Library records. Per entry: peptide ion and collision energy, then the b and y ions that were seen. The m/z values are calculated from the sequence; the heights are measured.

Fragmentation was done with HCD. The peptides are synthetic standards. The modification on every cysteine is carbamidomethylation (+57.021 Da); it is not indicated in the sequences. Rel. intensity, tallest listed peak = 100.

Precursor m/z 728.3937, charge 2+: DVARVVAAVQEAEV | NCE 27
> 118.086:3 y1+
> 215.103:3 b2+
> 247.129:12 y2+
> 286.140:1 b3+
> 318.166:6 y3+
> 356.211:2 b7++
> 391.730:15 b8++
> 441.264:29 b9++
> 442.241:2 b4+
> 447.209:6 y4+
> 505.293:28 b10++
> 541.309:6 b5+
> 569.814:61 b11++
> 575.267:13 y5+
> 605.333:16 b12++
> 640.378:31 b6+
> 669.854:3 b13++
> 674.336:3 y6+
> 711.415:28 b7+
> 745.373:1 y7+
> 782.452:56 b8+
> 816.410:2 y8+
> 881.520:100 b9+
> 1009.579:39 b10+
> 1138.621:28 b11+
> 1209.659:31 b12+
> 1338.701:4 b13+

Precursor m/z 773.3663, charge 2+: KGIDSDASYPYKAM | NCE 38
> 150.058:16 y1+
> 186.124:8 b2+
> 221.095:6 y2+
> 299.208:17 b3+
> 349.190:59 y3+
> 414.235:31 b4+
> 501.267:7 b5+
> 609.307:29 y5+
> 616.294:20 b6+
> 687.331:20 b7+
> 698.841:4 b13++
> 772.370:6 y6+
> 774.363:49 b8+
> 937.426:100 b9+
> 1034.479:7 b10+
> 1197.542:18 b11+

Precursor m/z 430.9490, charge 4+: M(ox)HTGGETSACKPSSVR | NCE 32
> 175.119:7 y1+
> 273.156:9 y5++
> 274.187:3 y2+
> 285.102:16 b2+
> 337.203:7 y6++
> 361.219:6 y3+
> 386.149:5 b3+
> 417.219:22 y7++
> 448.251:13 y4+
> 452.737:22 y8++
> 496.253:33 y9++
> 500.192:13 b5+
> 545.304:100 y5+
> 546.777:10 y10++
> 629.235:14 b6+
> 673.399:15 y6+
> 833.430:7 y7+
> 904.467:2 y8+

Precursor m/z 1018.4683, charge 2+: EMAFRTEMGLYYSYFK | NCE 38
> 147.113:95 y1+
> 261.090:15 b2+
> 294.181:98 y2+
> 332.127:6 b3+
> 457.245:24 y3+
> 544.277:34 y4+
> 635.297:9 b5+
> 701.323:5 y11++
> 707.340:8 y5+
> 865.387:29 b7+
> 996.428:8 b8+
> 1053.449:55 b9+
> 1166.533:100 b10+
> 1329.597:61 b11+
> 1579.692:6 b13+

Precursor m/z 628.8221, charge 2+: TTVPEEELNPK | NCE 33
> 147.113:3 y1+
> 203.103:28 b2+
> 244.166:22 y2+
> 358.208:17 y3+
> 471.293:11 y4+
> 478.240:69 y8++
> 527.774:3 y9++
> 600.335:9 y5+
> 729.378:25 y6+
> 858.420:26 y7+
> 955.473:100 y8+
> 1054.542:7 y9+

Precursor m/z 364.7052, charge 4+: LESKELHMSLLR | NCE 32
> 175.119:57 y1+
> 243.134:11 b2+
> 288.203:30 y2+
> 378.713:32 y6++
> 401.287:25 y3+
> 405.229:6 y10+++
> 435.255:6 y7++
> 458.261:2 b4+
> 488.319:100 y4+
> 499.776:7 y8++
> 563.824:8 y9++
> 607.340:4 y10++
> 619.360:75 y5+
> 756.419:16 y6+
> 869.503:7 y7+
> 998.545:6 y8+

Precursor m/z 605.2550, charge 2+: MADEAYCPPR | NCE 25
> 175.119:4 y1+
> 203.085:40 b2+
> 272.172:5 y2+
> 318.112:33 b3+
> 346.663:1 y5++
> 369.224:83 y3+
> 382.181:2 y6++
> 446.703:2 y7++
> 447.154:20 b4+
> 504.216:5 y8++
> 518.192:20 b5+
> 529.255:61 y4+
> 539.735:4 y9++
> 681.255:10 b6+
> 692.318:100 y5+
> 763.356:76 y6+
> 841.286:11 b7+
> 892.398:32 y7+
> 938.338:1 b8+
> 1007.425:86 y8+
> 1035.391:1 b9+
> 1078.462:29 y9+